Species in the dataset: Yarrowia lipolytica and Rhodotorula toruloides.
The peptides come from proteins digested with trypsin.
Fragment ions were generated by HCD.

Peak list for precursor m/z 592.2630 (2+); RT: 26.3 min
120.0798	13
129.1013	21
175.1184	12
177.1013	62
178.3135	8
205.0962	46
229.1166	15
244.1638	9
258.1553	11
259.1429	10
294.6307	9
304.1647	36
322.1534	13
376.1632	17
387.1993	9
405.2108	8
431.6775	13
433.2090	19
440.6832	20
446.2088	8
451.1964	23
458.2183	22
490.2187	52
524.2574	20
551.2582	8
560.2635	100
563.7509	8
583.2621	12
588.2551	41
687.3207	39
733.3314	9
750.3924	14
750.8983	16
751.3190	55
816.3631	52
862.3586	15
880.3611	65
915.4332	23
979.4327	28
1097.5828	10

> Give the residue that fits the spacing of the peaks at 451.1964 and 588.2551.
The observed gap, 137.0587, agrees with the residue mass of histidine (H), 137.0589.

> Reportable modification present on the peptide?
Yes. Present: oxidation on M8.

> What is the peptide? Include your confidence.
GFVEYHEM[+15.9949]R [secure]

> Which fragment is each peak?
175.1184 y1 | 322.1534 y2 | 451.1964 y3 | 588.2551 y4 | 294.6307 y4(2+) | 751.3190 y5 | 376.1632 y5(2+) | 880.3611 y6 | 440.6832 y6(2+) | 979.4327 y7 | 490.2187 y7(2+) | 563.7509 y8(2+) | 205.0962 b2 | 304.1647 b3 | 433.2090 b4 | 733.3314 b6 | 258.1553 y2-CH4SO | 387.1993 y3-CH4SO | 524.2574 y4-CH4SO | 687.3207 y5-CH4SO | 816.3631 y6-CH4SO | 431.6775 y6-H2O(2+) | 915.4332 y7-CH4SO | 458.2183 y7-CH4SO(2+) | 177.1013 a2 | 405.2108 a4 | 560.2635 prec-CH4SO(2+) | 583.2621 prec-H2O(2+) | 229.1166 internal-VE | 120.0798 Imm-F

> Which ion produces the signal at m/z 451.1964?
Assignment for m/z 451.1964: y3, i.e. the last 3 residues (EMR), charge 1+.

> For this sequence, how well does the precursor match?
The m/z calculates to 592.2637, so the error is -1.1 ppm.

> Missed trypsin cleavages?
No missed cleavages.

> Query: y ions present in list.
y1, y2, y3, y4, y5, y6, y7 and y8.